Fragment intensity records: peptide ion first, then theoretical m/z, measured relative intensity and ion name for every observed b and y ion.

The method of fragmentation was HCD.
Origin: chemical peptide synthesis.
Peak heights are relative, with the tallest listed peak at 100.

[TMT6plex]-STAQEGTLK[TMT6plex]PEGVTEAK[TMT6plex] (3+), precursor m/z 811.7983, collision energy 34
317.202(10) "b1"
376.276(13) "y1"
418.250(6) "b2"
447.313(17) "y2"
489.287(7) "b3"
576.355(5) "y3"
617.346(6) "b4"
677.403(13) "y4"
687.903(100) "b9++"
708.927(17) "y9++"
746.388(11) "b5"
765.469(7) "y10++"
800.951(21) "b11++"
803.410(4) "b6"
815.993(3) "y11++"
829.462(4) "b12++"
833.493(19) "y6"
844.503(16) "y12++"
878.996(9) "b13++"
904.457(9) "b7"
909.025(6) "y13++"
929.520(4) "b14++"
962.536(5) "y7"
973.054(5) "y14++"
994.041(11) "b15++"
1008.573(5) "y15++"
1017.541(9) "b8"
1029.560(4) "b16++"
1059.096(7) "y16++"
1059.588(58) "y8"
1374.799(5) "b9"

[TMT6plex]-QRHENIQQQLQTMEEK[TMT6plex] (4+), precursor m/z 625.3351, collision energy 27
317.684(3) "y3++"
376.276(47) "y1"
379.211(3) "b7+++"
383.204(9) "y4++"
390.719(1) "b4++"
421.897(19) "b8+++"
433.728(8) "y5++"
447.741(2) "b5++"
464.583(45) "b9+++"
497.757(3) "y6++"
502.278(18) "b10+++"
504.283(7) "b6++"
505.318(67) "y2"
544.964(13) "b11+++"
554.299(3) "y7++"
568.312(35) "b7++"
578.646(54) "b12+++"
622.326(2) "b13+++"
632.341(46) "b8++"
634.361(97) "y3"
665.341(2) "b14+++"
696.371(100) "b9++"
752.913(63) "b10++"
765.401(28) "y4"
780.431(1) "b4"
816.942(41) "b11++"
859.951(3) "y12++"
866.449(31) "y5"
867.466(32) "b12++"
924.472(2) "y13++"
932.986(3) "b13++"
994.508(7) "y6"
997.507(1) "b14++"

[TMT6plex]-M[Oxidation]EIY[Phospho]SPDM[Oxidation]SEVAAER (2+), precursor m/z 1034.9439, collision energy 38
175.119(100) "y1"
304.162(15) "y2"
375.199(26) "y3"
377.206(29) "b1"
446.236(40) "y4"
506.248(33) "b2"
545.304(53) "y5"
619.332(20) "b3"
674.347(31) "y6"
761.379(30) "y7"
862.362(18) "b4"
908.414(21) "y8"
949.394(22) "b5"
1120.494(9) "y10"
1161.474(12) "b7"
1207.526(4) "y11"
1450.556(5) "y12"
1765.726(4) "b13"

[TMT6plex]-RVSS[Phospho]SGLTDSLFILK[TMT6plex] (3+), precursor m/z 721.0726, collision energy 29
375.260(5) "y4++"
376.276(65) "y1"
442.215(6) "b6++"
489.360(100) "y2"
498.757(13) "b7++"
602.444(65) "y3"
606.795(47) "b9++"
650.311(17) "b10++"
706.853(28) "b11++"
749.512(76) "y4"
780.387(54) "b12++"
836.929(33) "b13++"
862.596(8) "y5"
893.471(9) "b14++"
949.628(12) "y6"
1064.655(8) "y7"

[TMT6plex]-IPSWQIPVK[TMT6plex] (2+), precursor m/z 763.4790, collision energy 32
343.254(83) "b1"
376.276(17) "y1"
440.307(1) "b2"
475.344(2) "y2"
527.339(4) "b3"
572.397(100) "y3"
592.355(7) "y8++"
685.481(14) "y4"
713.418(5) "b4"
813.540(7) "y5"
841.477(17) "b5"
954.561(19) "b6"
999.619(4) "y6"
1086.651(3) "y7"
1150.682(3) "b8"
1183.704(62) "y8"

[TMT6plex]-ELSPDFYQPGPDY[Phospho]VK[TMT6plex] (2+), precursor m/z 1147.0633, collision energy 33
359.213(24) "b1"
376.276(38) "y1"
472.297(27) "b2"
475.344(8) "y2"
542.768(3) "y7++"
559.329(52) "b3"
718.374(20) "y3"
771.409(46) "b5"
867.903(2) "y12++"
918.477(18) "b6"
930.453(15) "y5"
987.475(11) "y6"
1081.540(29) "b7"
1084.528(100) "y7"
1209.599(63) "b8"
1306.652(3) "b9"
1363.673(3) "b10"
1375.650(5) "y9"
1522.718(9) "y10"
1575.753(7) "b12"
1734.798(9) "y12"
1821.830(2) "y13"

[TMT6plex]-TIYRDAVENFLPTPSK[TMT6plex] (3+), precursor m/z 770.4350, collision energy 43
280.684(14) "y3++"
331.218(12) "b1"
376.276(48) "y1"
382.237(3) "b4++"
439.750(21) "b5++"
463.308(32) "y2"
475.269(6) "b6++"
524.803(6) "b7++"
560.361(100) "y3"
589.324(27) "b8++"
607.365(7) "b3"
646.346(58) "b9++"
661.408(17) "y4"
719.880(13) "b10++"
758.461(31) "y5"
763.466(2) "b4"
776.422(5) "b11++"
871.545(2) "y6"
878.493(3) "b5"
933.502(5) "y14++"
949.530(1) "b6"
1048.599(2) "b7"
1177.641(5) "b8"
1291.684(9) "b9"
1438.753(1) "b10"

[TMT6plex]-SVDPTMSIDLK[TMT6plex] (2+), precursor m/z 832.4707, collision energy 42
317.202(43) "b1"
376.276(33) "y1"
416.271(17) "b2"
489.360(45) "y2"
531.298(100) "b3"
604.387(14) "y3"
717.471(4) "y4"
729.398(7) "b5"
804.503(7) "y5"
860.439(3) "b6"
935.543(4) "y6"
947.471(5) "b7"
1133.644(11) "y8"
1175.582(6) "b9"

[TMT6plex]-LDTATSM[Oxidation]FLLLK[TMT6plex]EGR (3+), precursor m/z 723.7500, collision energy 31
232.140(100) "y2"
343.254(33) "b1"
458.281(67) "b2"
718.441(100) "y4"
831.525(33) "y5"
856.484(67) "y13++"
913.998(33) "y14++"
969.555(67) "b13++"

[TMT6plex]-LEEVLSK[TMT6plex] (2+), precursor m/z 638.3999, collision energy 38
343.254(82) "b1"
376.276(39) "y1"
463.308(69) "y2"
472.297(100) "b2"
576.392(80) "y3"
601.339(72) "b3"
675.460(38) "y4"
700.408(88) "b4"
804.503(49) "y5"
813.492(49) "b5"
900.524(21) "b6"
933.545(64) "y6"

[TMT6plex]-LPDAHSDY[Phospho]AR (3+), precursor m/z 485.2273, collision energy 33
175.119(11) "y1"
246.156(3) "y2"
343.254(34) "b1"
382.219(9) "b5++"
414.655(29) "y6++"
425.735(3) "b6++"
450.174(34) "y7++"
483.248(4) "b7++"
489.186(16) "y3"
555.334(100) "b3"
556.214(8) "y9++"
604.213(21) "y4"
604.763(3) "b8++"
626.371(53) "b4"
640.281(3) "b9++"
691.245(94) "y5"
828.304(4) "y6"

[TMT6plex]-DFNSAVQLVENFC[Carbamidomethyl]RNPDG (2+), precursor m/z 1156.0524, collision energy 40
288.119(16) "y3"
345.197(100) "b1"
402.162(5) "y4"
492.266(24) "b2"
558.263(9) "y5"
606.308(32) "b3"
693.341(44) "b4"
718.294(3) "y6"
764.378(54) "b5"
863.446(36) "b6"
865.362(6) "y7"
955.475(6) "b14++"
979.405(16) "y8"
991.505(40) "b7"
1012.497(3) "b15++"
1104.589(16) "b8"
1108.448(6) "y9"
1118.536(4) "b17++"
1203.657(4) "b9"
1207.516(8) "y10"
1320.600(8) "y11"
1332.700(5) "b10"
1448.659(6) "y12"
1547.727(5) "y13"
1705.796(5) "y15"
1966.908(3) "y17"

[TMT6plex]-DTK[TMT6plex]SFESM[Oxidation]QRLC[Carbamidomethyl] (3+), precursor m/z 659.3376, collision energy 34
179.048(79) "y1"
292.133(33) "y2"
345.197(78) "b1"
402.255(30) "b3++"
445.771(38) "b4++"
448.234(9) "y3"
519.305(59) "b5++"
576.292(19) "y4"
583.827(100) "b6++"
627.343(57) "b7++"
700.860(9) "b8++"
764.890(4) "b9++"
765.884(2) "y10++"
810.360(3) "y6"
816.408(7) "y11++"
842.940(5) "b10++"
1173.503(1) "y9"